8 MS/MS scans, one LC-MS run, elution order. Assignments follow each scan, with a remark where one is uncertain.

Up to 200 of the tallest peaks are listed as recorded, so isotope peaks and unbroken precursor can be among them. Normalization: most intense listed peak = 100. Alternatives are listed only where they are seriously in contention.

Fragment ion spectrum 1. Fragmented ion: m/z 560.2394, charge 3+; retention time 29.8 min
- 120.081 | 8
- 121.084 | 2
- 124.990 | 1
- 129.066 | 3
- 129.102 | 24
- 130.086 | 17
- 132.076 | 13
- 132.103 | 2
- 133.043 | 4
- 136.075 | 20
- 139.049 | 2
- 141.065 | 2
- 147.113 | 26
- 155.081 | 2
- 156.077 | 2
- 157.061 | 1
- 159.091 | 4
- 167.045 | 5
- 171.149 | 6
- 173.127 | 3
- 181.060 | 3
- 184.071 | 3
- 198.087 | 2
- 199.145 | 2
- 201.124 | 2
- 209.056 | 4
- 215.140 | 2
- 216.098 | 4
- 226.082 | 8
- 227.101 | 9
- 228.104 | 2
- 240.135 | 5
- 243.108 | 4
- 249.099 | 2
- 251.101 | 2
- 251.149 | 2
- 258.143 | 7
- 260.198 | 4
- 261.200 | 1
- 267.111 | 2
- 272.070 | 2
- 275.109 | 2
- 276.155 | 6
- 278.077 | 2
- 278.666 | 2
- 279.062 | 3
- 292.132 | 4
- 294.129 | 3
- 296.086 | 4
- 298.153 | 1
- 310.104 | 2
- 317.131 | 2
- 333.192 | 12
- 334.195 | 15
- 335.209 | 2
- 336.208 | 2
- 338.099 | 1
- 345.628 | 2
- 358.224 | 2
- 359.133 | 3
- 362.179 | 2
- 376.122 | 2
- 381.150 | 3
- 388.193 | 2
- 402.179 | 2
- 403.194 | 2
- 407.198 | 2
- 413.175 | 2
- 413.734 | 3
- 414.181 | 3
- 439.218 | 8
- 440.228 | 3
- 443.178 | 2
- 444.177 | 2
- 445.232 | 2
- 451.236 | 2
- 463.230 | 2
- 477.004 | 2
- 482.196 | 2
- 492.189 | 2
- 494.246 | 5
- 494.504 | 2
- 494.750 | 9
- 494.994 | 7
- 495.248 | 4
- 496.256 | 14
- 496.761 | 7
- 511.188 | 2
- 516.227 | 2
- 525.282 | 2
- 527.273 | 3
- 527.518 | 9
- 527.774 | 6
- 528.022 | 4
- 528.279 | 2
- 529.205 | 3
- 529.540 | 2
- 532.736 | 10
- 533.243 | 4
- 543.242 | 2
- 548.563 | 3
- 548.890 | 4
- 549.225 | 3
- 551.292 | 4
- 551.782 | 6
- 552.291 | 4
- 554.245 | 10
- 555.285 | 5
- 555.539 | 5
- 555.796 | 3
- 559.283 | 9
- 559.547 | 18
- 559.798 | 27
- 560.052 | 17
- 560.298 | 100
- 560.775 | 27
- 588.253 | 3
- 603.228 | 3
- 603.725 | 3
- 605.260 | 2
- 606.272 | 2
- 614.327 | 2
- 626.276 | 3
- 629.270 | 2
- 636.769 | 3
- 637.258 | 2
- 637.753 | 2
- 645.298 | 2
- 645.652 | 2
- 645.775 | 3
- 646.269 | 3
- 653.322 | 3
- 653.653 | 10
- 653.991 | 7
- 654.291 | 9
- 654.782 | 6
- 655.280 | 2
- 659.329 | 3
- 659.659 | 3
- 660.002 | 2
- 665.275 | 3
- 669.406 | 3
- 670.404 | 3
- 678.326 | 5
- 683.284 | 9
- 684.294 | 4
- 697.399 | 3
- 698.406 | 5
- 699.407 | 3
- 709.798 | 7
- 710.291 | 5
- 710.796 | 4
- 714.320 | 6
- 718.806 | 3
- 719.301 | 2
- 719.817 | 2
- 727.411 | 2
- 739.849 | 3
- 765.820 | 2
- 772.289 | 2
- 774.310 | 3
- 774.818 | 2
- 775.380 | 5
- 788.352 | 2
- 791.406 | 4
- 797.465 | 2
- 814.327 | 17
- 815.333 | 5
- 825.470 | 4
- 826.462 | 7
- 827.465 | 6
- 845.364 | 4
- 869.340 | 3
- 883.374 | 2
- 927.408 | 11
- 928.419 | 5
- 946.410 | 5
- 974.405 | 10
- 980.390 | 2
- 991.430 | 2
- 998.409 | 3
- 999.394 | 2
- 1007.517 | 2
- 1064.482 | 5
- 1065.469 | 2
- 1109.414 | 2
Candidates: {"NQENEHLMEDYEK": 0.99}
Calculated mass: 1677.6941 Da
Precursor mass error: +1.4 ppm
Species: Homo sapiens
Precursor neutral mass: 1677.696 Da
Specificity: one end was not made by the enzyme
Identified fragments:
ion	m/z
y1-H2O	129.102
y1-NH3	130.086
immonium Y	136.075
y1	147.113
b2-NH3	226.082
b2	243.108
y2-H2O	258.143
y2	276.155
NEH internal	381.150
y3	439.218
y8^2	532.736
y4	554.245
y9-H2O^2	588.253
y10-NH3^2	645.775
y5-H2O	665.275
y5	683.284
y5 M+1	684.294
y11-H2O^2	709.798
y11^2	718.806
y11^2 M+1	719.301
y12-NH3^2	774.310
y12-NH3^2 M+1	774.818
y6	814.327
y6 M+1	815.333
y7	927.408
y7 M+1	928.419
y8	1064.482

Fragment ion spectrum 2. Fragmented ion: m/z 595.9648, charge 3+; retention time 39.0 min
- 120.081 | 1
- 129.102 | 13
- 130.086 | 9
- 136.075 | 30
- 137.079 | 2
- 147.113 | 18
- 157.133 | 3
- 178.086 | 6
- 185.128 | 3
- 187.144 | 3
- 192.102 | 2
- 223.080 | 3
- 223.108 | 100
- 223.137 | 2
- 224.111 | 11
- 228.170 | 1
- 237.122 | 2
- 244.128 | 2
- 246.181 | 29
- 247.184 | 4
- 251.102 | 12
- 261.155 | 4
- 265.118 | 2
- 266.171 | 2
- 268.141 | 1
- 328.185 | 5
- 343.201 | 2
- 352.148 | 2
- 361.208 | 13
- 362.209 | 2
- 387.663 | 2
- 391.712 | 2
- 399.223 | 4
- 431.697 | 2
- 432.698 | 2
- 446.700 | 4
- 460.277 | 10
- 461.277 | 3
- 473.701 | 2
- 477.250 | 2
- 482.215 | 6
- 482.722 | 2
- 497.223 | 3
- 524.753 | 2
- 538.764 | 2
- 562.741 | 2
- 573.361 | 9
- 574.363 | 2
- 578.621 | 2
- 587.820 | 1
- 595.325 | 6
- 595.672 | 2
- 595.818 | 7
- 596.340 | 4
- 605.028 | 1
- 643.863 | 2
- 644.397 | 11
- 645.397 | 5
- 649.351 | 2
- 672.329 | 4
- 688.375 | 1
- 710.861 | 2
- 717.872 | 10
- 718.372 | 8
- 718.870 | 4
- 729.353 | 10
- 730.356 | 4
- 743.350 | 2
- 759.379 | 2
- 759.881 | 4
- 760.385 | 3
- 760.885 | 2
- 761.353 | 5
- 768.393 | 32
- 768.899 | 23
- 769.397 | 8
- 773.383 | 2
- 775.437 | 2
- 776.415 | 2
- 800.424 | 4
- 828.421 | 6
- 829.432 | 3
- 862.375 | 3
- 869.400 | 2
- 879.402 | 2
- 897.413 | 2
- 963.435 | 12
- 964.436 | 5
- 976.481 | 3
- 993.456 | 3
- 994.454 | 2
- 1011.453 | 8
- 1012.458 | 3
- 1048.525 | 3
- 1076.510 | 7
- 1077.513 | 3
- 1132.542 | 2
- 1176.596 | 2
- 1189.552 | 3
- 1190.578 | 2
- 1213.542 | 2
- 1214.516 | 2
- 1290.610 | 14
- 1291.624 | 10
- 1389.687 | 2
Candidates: {"SYTGSRSASNMAIVDVK": 0.99}
Calculated mass: 1784.8727 Da
Precursor mass error: -0.1 ppm
Species: Homo sapiens
Precursor neutral mass: 1784.873 Da
Specificity: one end was not made by the enzyme
Identified fragments:
ion	m/z
y1-H2O	129.102
y1-NH3	130.086
immonium Y	136.075
immonium Y M+1	137.079
y1	147.113
AI-CO internal	157.133
AI internal	185.128
a2	223.108
a2 M+1	224.111
y2-H2O	228.170
YT-CO internal	237.122
y2	246.181
y2 M+1	247.184
b2	251.102
YT internal	265.118
IVD internal	328.185
y3-H2O	343.201
b3	352.148
y3	361.208
y3 M+1	362.209
AIVD internal	399.223
y4	460.277
y4 M+1	461.277
b10-H2O^2	497.223
b11-H2O^2	562.741
y5	573.361
y5 M+1	574.363
y6	644.397
y6 M+1	645.397
y14^2	717.872
y14^2 M+1	718.372
y14^2 M+2	718.870
y15-NH3^2	759.881
y15-NH3^2 M+1	760.385
y15-NH3^2 M+2	760.885
y15^2	768.393
y15^2 M+1	768.899
y15^2 M+2	769.397
y7	775.437
b9-H2O	879.402
b9	897.413
b10	1011.453
b10 M+1	1012.458

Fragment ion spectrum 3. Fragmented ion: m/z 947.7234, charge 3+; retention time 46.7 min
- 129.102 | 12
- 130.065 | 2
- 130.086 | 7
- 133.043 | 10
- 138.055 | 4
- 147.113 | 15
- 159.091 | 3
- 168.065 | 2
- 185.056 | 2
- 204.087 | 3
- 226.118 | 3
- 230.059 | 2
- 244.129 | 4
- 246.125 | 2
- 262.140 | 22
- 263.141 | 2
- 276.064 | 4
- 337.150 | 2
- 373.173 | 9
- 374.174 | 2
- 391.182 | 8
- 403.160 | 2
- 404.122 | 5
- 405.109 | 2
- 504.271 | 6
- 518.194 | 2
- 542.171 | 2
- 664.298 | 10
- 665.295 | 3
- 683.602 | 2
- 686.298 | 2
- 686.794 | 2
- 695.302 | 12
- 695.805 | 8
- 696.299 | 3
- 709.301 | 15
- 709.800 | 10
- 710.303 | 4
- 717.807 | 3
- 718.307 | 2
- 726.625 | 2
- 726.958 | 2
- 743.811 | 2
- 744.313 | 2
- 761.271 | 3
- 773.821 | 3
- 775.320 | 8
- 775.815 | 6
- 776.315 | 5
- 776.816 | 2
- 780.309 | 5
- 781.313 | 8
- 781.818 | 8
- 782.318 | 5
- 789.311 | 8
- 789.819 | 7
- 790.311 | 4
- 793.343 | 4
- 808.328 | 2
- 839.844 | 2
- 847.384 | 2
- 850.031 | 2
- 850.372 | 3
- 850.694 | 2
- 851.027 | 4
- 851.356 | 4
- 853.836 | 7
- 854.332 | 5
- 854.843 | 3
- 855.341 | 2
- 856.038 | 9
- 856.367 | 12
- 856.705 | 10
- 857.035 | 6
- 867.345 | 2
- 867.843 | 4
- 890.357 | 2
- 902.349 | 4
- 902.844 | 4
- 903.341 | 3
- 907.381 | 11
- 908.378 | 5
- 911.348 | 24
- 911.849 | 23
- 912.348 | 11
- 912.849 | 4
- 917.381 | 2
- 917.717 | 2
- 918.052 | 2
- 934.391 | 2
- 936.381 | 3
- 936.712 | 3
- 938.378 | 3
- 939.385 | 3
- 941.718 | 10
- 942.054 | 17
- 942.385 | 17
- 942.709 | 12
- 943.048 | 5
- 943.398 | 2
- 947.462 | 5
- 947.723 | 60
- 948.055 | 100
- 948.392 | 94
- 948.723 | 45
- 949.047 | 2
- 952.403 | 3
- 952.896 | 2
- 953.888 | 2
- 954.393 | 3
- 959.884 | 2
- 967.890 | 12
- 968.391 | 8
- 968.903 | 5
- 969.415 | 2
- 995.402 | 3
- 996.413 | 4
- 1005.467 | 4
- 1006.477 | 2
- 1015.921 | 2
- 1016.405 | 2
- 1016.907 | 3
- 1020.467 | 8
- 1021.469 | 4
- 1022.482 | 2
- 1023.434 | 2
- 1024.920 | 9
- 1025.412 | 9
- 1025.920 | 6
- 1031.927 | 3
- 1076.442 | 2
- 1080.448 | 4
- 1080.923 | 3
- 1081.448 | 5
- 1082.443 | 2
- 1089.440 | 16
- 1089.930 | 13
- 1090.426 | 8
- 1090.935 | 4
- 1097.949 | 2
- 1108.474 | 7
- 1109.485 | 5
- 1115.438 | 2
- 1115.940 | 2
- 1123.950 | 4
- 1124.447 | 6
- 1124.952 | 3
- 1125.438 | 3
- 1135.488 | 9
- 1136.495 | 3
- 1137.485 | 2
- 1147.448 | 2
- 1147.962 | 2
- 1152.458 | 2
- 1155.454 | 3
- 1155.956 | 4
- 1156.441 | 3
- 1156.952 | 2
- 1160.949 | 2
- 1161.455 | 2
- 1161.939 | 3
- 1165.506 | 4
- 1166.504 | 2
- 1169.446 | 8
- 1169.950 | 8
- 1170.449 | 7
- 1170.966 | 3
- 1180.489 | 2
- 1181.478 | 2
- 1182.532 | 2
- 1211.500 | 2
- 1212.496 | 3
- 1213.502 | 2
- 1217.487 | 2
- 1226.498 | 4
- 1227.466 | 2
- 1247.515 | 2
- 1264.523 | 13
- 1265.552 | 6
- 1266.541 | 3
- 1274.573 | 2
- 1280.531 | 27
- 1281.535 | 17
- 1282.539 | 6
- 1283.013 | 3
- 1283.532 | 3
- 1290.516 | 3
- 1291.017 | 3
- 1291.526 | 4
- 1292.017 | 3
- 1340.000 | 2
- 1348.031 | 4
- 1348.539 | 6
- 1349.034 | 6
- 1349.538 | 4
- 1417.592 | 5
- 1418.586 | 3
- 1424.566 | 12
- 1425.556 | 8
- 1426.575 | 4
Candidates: {"C(+57.02)DQGYRASGLGDHC(+57.02)EDINEC(+57.02)LEDK": 0.99}
Calculated mass: 2840.1436 Da
Precursor mass error: +1.7 ppm
Species: Homo sapiens
Precursor neutral mass: 2840.148 Da
Specificity: one end was not made by the enzyme
Identified fragments:
ion	m/z
y1-H2O	129.102
y1-NH3	130.086
a1	133.043
y1	147.113
y2-H2O	244.129
y2	262.140
y2 M+1	263.141
b2	276.064
y3-H2O	373.173
y3-H2O M+1	374.174
y3	391.182
b3	404.122
C(+57.02)ED internal	405.109
y4	504.271
C(+57.02)EDI internal	518.194
y5	664.298
b13^2	709.301
b13^2 M+1	709.800
b13^2 M+2	710.303
y6-H2O	775.320
b6	780.309
y12^2	781.313
y12^2 M+1	781.818
y12^2 M+2	782.318
b14^2	789.311
b14^2 M+1	789.819
y6	793.343
b15^2	853.836
b15^2 M+1	854.332
y22^3	856.038
y22^3 M+1	856.367
y22^3 M+2	856.705
y22^3 M+3	857.035
y14^2	867.345
y14^2 M+1	867.843
y7-NH3	890.357
b16-H2O^2	902.349
b16-H2O^2 M+1	902.844
b16-H2O^2 M+2	903.341
y7	907.381
y7 M+1	908.378
b16^2	911.348
b16^2 M+1	911.849
b16^2 M+2	912.348
b16^2 M+3	912.849
b8	938.378
b8 M+1	939.385
precursor-H2O^3	941.718
precursor-H2O^3 M+1	942.054
precursor-H2O^3 M+2	942.385
precursor^3	947.723
precursor^3 M+1	948.055
precursor^3 M+2	948.392
precursor^3 M+3	948.723
y16^2	952.403
y16^2 M+1	952.896
b17^2	967.890
b17^2 M+1	968.391
b9	995.402
b18-H2O^2	1015.921
b18-NH3^2	1016.405
b18-NH3^2 M+1	1016.907
y8	1020.467
y8 M+1	1021.469
y8 M+2	1022.482
b18^2	1024.920
b19-NH3^2	1080.923
b19^2	1089.440
b10	1108.474
b10 M+1	1109.485
y9	1135.488
y9 M+1	1136.495
b20-NH3^2	1160.949
b20-NH3^2 M+1	1161.455
b11	1165.506
b11 M+1	1166.504
b20^2	1169.446
b20^2 M+1	1169.950
b20^2 M+2	1170.449
b21-NH3^2	1217.487
y10-NH3	1247.515
y10	1264.523
b12	1280.531
b12 M+1	1281.535
b12 M+2	1282.539
b12 M+3	1283.532
b22^2	1290.516
b22^2 M+1	1291.017
b22^2 M+2	1291.526
b22^2 M+3	1292.017
b23^2	1348.031
b23^2 M+1	1348.539
b23^2 M+2	1349.034
b23^2 M+3	1349.538
b13	1417.592
b13 M+1	1418.586
y11	1424.566

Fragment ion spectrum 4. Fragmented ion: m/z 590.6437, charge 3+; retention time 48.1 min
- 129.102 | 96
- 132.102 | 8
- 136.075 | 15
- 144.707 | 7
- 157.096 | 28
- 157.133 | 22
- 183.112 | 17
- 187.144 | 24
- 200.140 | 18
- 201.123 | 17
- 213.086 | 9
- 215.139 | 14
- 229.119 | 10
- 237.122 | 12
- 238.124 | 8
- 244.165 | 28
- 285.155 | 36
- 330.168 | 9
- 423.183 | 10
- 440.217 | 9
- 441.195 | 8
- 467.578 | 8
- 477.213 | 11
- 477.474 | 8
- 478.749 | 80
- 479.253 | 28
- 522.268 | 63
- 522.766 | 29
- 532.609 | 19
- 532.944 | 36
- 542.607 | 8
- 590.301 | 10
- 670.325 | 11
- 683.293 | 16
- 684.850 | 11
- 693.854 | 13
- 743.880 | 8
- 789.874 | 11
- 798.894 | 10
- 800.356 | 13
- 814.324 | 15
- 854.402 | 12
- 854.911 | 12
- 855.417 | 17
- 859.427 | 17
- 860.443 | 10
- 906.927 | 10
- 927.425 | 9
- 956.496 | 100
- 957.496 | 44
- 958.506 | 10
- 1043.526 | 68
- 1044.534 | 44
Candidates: {"GVQVETISPGDGRT(-18.01)FPK": 0.20, "GVQVETISPGD(-18.01)GRTFPK": 0.15, "something else": 0.65}
The doubt is over which residue is modified.
Precursor neutral mass: 1768.909 Da
Identified fragments (first sequence):
ion	m/z
a2	129.102
b2	157.096
IS-H2O internal	183.112
TI-CO internal	187.144
IS internal	201.123
TI internal	215.139
VE internal	229.119
y2	244.165
b3	285.155
VET internal	330.168
y9^2	478.749
y9^2 M+1	479.253
y10^2	522.268
y10^2 M+1	522.766
y13-H2O^2	684.850
y13^2	693.854
y15-NH3^2	798.894
y9	956.496
y9 M+1	957.496
y9 M+2	958.506
y10	1043.526
y10 M+1	1044.534

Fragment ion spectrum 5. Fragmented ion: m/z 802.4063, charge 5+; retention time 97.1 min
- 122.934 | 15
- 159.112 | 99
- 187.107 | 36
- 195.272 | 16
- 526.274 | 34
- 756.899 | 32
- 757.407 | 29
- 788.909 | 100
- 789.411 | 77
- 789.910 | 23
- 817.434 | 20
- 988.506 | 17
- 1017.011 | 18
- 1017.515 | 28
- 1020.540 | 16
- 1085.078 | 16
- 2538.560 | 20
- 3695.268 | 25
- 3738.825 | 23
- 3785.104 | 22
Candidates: {"SVSSEQLAQFRSLLSNVEGDNAVPM(+15.99)QHNNRPTQPLK": 0.45, "something else": 0.55}
Precursor neutral mass: 4006.995 Da
Identified fragments:
ion	m/z
a2	159.112
b2	187.107
y13^3	526.274
y13^2	788.909
y13^2 M+1	789.411
y13^2 M+2	789.910
b15^2	817.434
b18^2	988.506
b19^2	1017.011
b19^2 M+1	1017.515

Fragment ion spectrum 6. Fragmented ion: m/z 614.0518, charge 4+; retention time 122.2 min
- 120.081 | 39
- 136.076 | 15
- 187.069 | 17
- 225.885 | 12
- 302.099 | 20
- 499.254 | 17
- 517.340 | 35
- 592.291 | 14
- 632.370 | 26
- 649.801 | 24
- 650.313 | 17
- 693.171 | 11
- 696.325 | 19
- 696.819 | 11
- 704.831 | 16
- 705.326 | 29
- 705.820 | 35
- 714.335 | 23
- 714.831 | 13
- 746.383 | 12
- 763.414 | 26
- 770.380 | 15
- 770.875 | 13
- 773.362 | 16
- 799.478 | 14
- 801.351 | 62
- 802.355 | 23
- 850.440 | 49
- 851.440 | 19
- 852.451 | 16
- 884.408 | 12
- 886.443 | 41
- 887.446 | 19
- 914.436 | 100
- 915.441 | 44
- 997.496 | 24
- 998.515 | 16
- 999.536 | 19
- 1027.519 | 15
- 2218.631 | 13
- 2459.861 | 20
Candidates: {"C(+39.99)SVIRDSLLQDGEFSMDLRTK": 0.65, "something else": 0.35}
Precursor neutral mass: 2452.178 Da
Identified fragments:
ion	m/z
immonium F	120.081
GE internal	187.069
DGE internal	302.099
y8^2	499.254
y4	517.340
y10^2	592.291
y5	632.370
y11^2	649.801
y12-H2O^2	704.831
y12-NH3^2	705.326
y6-NH3	746.383
y6	763.414
y13^2	770.380
a7	773.362
b7	801.351
b7 M+1	802.355
y7	850.440
y7 M+1	851.440
a8	886.443
a8 M+1	887.446
b8	914.436
b8 M+1	915.441
y8	997.496
b9	1027.519

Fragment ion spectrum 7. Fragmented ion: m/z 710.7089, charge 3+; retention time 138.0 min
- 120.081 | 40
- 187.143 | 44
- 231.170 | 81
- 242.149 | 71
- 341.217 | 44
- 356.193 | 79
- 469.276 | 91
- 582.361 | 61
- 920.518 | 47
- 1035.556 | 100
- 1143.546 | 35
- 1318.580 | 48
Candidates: {"IQNLLPDDSVDSTTRMILV": 0.90}
Calculated mass: 2129.1038 Da
Precursor mass error: +0.5 ppm
Species: Homo sapiens
Precursor neutral mass: 2129.105 Da
Specificity: one end was not made by the enzyme
Identified fragments:
ion	m/z
y2	231.170
b2	242.149
NLL internal	341.217
b3	356.193
b4	469.276
b5	582.361
y8	920.518
y9	1035.556

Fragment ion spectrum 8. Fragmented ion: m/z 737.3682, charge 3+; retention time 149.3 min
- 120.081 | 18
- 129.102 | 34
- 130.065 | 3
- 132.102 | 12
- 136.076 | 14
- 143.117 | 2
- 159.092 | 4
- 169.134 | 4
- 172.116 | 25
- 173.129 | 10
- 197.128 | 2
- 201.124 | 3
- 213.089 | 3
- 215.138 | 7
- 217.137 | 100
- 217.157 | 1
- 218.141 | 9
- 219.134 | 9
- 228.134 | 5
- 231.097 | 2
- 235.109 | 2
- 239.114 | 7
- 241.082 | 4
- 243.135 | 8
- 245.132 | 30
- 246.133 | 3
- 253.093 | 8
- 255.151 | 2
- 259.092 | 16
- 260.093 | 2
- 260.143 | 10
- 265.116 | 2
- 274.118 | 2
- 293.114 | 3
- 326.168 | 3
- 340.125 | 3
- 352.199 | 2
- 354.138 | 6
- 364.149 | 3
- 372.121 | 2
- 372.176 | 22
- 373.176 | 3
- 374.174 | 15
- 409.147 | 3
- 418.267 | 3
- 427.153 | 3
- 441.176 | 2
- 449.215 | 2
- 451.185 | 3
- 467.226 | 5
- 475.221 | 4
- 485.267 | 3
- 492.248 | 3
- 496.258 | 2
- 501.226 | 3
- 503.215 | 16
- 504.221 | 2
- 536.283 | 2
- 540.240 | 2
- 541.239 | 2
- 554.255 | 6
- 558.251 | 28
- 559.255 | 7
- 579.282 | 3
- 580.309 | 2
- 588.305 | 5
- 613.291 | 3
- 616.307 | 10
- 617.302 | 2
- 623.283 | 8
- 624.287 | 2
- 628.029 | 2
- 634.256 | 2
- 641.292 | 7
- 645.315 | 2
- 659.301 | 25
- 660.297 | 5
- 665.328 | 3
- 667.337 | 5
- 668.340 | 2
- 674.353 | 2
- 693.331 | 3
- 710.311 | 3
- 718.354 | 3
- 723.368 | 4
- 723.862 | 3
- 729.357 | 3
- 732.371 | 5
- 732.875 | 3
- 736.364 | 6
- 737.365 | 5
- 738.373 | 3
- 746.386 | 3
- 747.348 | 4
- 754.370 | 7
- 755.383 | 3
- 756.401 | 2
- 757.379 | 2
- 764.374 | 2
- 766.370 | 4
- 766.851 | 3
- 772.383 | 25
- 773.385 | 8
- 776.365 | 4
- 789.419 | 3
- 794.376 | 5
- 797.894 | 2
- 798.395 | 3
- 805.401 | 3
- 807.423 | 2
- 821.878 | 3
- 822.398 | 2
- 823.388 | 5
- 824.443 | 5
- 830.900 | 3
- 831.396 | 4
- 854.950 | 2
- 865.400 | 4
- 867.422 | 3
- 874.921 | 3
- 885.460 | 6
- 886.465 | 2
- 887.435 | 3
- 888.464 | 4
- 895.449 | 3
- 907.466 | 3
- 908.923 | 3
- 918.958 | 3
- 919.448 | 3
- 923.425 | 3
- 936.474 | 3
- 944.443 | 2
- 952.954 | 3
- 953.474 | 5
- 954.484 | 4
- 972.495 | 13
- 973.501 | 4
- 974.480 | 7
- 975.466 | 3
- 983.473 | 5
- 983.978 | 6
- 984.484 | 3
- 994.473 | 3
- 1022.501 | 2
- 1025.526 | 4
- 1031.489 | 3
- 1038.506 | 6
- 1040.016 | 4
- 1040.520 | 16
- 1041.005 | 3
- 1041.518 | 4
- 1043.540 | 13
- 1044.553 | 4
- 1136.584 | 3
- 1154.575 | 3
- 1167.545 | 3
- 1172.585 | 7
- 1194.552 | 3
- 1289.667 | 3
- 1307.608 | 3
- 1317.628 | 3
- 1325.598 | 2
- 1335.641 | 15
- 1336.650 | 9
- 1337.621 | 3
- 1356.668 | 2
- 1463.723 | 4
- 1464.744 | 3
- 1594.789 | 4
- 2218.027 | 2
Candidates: {"MLEEIMKYEASILTHDSSI": 0.90}
Calculated mass: 2209.0647 Da
Precursor mass error: +8.2 ppm
Species: Homo sapiens
Precursor neutral mass: 2209.083 Da
Specificity: one end was not made by the enzyme
Identified fragments:
ion	m/z
y1	132.102
immonium Y	136.076
LT-H2O internal	197.128
y2-H2O	201.124
LT internal	215.138
a2	217.137
a2 M+1	218.141
y2	219.134
EE-CO internal	231.097
TH internal	239.114
EE-H2O internal	241.082
LE internal	243.135
b2	245.132
b2 M+1	246.133
HD internal	253.093
EE internal	259.092
EE internal M+1	260.093
MK internal	260.143
YE-CO internal	265.116
YE internal	293.114
HDS internal	340.125
LTH internal	352.199
THD internal	354.138
YEA internal	364.149
LEE internal	372.176
LEE internal M+1	373.176
b3	374.174
THDS internal	441.176
YEAS internal	451.185
LTHD internal	467.226
a4	475.221
KYEA internal	492.248
b4	503.215
b4 M+1	504.221
y5-H2O	540.240
y5	558.251
y5 M+1	559.255
a5	588.305
b5	616.307
y6-H2O	641.292
y6	659.301
y13-H2O^2	723.368
y13^2	732.371
y13^2 M+1	732.875
precursor^3	737.365
b6	747.348
y7-H2O	754.370
y7	772.383
y7 M+1	773.385
y14^2	797.894
y14^2 M+1	798.395
y8	885.460
y8 M+1	886.465
b15^2	895.449
y16^2	918.958
b16-NH3^2	944.443
b16^2	952.954
y9	972.495
y9 M+1	973.501
y17-H2O^2	974.480
y17^2	983.473
y17^2 M+1	983.978
y17^2 M+2	984.484
y10-H2O	1025.526
b18-NH3^2	1031.489
b8	1038.506
y18^2	1040.016
y10	1043.540
y11-H2O	1154.575
b9	1167.545
y11	1172.585
b11-H2O	1307.608
y12-H2O	1317.628
b11	1325.598
y12	1335.641
y12 M+1	1336.650
y13	1463.723
y14	1594.789

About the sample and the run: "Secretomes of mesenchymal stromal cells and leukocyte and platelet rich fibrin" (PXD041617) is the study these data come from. Organism of origin: Homo sapiens. Conditions of this sample: material: L-PRF conditioned medium; extract: conditioned medium, 3 kDa ultrafiltration. Proteins were cut into peptides with trypsin. The fragmentation method was HCD, and the measurements were made on LTQ Orbitrap Elite.